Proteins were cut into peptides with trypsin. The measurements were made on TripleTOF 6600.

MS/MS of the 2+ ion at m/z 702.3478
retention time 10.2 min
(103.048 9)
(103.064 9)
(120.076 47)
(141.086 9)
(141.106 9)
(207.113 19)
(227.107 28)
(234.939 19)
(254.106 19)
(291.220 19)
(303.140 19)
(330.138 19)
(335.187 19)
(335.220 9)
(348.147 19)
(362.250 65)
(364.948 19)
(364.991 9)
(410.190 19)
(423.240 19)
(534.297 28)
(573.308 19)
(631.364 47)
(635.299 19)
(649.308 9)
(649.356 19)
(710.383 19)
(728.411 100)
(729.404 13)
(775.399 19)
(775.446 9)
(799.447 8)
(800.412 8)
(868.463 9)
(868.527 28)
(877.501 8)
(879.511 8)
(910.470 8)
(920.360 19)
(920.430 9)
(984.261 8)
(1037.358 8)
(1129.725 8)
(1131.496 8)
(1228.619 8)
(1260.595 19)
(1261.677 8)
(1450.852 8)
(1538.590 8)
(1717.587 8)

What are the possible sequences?
(ac)-ASFEQAPPGDAK(itraq4) [secure, 99%]

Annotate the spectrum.
291.220 -> y1+ | 362.250 -> y2+ | 534.297 -> y4+ | 631.364 -> y5+ | 710.383 -> y6-H2O+ | 728.411 -> y6+ | 799.447 -> y7+ | 910.470 -> y8-NH3+

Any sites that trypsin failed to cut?
No missed cleavages.